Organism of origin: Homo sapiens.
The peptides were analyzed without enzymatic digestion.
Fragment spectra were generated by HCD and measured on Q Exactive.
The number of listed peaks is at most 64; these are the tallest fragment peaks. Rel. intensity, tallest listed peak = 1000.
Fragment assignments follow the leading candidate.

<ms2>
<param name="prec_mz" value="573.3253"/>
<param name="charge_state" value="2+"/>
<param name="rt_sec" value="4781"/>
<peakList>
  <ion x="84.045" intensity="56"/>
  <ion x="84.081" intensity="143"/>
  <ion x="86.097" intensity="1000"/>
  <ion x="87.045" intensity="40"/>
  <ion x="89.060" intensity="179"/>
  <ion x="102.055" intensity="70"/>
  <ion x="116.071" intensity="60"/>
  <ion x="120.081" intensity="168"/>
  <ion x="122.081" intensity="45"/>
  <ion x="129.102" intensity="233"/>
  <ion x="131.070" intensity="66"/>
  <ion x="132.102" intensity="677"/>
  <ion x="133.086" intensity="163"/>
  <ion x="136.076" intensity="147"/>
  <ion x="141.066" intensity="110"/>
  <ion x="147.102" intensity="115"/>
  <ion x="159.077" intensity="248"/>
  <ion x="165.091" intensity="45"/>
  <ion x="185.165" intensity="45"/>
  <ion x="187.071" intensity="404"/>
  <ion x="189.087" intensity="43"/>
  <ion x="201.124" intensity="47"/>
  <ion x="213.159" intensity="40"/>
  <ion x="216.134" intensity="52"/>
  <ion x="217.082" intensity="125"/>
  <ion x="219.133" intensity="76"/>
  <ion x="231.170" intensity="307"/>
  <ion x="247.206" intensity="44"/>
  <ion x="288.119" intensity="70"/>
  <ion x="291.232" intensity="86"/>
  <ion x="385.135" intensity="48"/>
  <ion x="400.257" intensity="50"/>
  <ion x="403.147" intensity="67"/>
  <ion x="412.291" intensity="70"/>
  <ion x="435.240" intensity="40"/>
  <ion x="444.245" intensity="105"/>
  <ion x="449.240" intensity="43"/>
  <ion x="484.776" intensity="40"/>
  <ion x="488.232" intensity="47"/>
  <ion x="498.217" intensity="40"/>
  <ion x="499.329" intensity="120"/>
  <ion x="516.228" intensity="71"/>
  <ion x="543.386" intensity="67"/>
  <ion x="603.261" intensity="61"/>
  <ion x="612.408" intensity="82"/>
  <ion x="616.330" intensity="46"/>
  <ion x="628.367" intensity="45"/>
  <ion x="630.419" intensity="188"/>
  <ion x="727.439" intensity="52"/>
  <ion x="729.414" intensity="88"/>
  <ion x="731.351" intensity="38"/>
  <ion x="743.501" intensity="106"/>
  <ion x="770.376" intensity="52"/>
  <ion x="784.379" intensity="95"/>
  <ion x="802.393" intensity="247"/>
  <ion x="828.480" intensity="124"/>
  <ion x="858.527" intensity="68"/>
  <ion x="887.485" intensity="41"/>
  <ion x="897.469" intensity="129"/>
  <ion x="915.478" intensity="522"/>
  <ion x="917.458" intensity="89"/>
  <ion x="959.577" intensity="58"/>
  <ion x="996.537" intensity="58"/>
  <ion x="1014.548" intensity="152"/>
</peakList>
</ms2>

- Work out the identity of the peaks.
  84.045 [immonium E-H2O], 84.081 [immonium K-NH3], 86.097 [immonium L/I], 102.055 [immonium E], 132.102 [y1+], 159.077 [a2+], 187.071 [b2+], 189.087 [internal-TD-CO], 201.124 [internal-LS], 213.159 [y2-H2O+], 216.134 [internal-SK], 217.082 [internal-TD], 231.170 [y2+], 288.119 [b3+], 385.135 [b4-H2O+], 400.257 [internal-LSKA], 403.147 [b4+], 412.291 [internal-KALV], 444.245 [internal-DLSK], 449.240 [b9-H2O++], 488.232 [a5+], 498.217 [b5-H2O+], 516.228 [b5+], 543.386 [y5+], 603.261 [b6+], 612.408 [y6-H2O+], 630.419 [y6+], 731.351 [b7+], 743.501 [y7+], 784.379 [b8-H2O+], 802.393 [b8+], 858.527 [y8+], 887.485 [a9+], 897.469 [b9-H2O+], 915.478 [b9+], 959.577 [y9+], 996.537 [b10-H2O+], 1014.548 [b10+]

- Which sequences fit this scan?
  GETDLSKALVL (confidence 0.99)

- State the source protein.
  Inositol monophosphatase 2 (IMPA2, O14732), residues 161 to 171.

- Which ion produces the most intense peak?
  The m/z 86.097 peak is immonium L/I, meaning the immonium ion of leucine or isoleucine.

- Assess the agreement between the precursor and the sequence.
  The deviation from the calculated m/z of 573.3243 is +1.8 ppm.